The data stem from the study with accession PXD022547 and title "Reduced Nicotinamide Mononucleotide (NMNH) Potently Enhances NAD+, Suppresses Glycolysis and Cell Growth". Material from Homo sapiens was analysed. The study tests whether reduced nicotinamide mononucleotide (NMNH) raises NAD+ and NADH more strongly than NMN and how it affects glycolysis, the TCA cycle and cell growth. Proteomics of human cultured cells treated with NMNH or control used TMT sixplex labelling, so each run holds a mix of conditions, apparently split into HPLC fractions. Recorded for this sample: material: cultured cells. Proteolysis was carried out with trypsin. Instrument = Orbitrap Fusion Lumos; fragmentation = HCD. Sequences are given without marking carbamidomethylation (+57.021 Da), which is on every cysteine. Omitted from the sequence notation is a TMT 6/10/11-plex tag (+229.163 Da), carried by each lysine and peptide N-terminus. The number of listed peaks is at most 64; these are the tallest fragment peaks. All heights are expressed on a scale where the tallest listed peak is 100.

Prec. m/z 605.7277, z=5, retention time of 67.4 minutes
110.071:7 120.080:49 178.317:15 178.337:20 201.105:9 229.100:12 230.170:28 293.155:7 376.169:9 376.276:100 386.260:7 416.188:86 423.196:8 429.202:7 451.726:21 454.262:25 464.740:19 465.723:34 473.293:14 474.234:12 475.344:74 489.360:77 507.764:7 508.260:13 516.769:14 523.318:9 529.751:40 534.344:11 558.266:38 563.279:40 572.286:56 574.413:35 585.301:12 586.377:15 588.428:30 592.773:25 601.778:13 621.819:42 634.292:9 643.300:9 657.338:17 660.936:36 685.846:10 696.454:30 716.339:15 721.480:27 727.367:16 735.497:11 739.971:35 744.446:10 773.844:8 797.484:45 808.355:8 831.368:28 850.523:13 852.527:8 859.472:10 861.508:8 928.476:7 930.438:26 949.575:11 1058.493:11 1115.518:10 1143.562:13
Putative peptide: SHMMDVQGSTQDSAIKDFVLK
Reliability: 0.99
Other possibilities: none in contention
Molecular formula: C123[13C]12H221N30[15N]3O40S2 | Calculated monoisotopic mass: 3023.6029 Da | Precursor mass error: -0.2 ppm | Bonds covered: 18 of 20 | From protein: Protein disulfide-isomerase A4 (PDIA4, P13667) | Residues: 371-391 | Precursor neutral mass: 3023.602 Da | Order taken from the database: S1-H2, I15-K16
Interpreted peaks: immonium H = 110.07 | immonium F = 120.08 | tag ion = 230.17 | b3++ = 293.16 | y1 = 376.28 | b5++ = 416.19 | b2 = 454.26 | b6++ = 465.72 | int(KD) = 473.29 | y2 = 489.36 | b7++ = 529.75 | b8++ = 558.27 | b3 = 585.30 | int(IKD) = 586.38 | y3 = 588.43 | b9-H2O++ = 592.77 | b9++ = 601.78 | b10-H2O++ = 643.30 | y7++ = 660.94 | y8++ = 696.45 | b4 = 716.34 | y4 = 735.50 | y9++ = 739.97 | b12++ = 773.84 | y10++ = 797.48 | b13-H2O++ = 808.36 | b5 = 831.37 | y5 = 850.52 | y11++ = 861.51 | b6 = 930.44 | b7 = 1058.49 | b8 = 1115.52
Likely interfering peptide: GHVFEESQVAGTPMFVVK (4+), giving y2 = 475.34 | b3 = 523.32 | y3 = 574.41 | y4 = 721.48 | y5 = 852.53 | b6 = 928.48 | y6 = 949.58 | b8 = 1143.56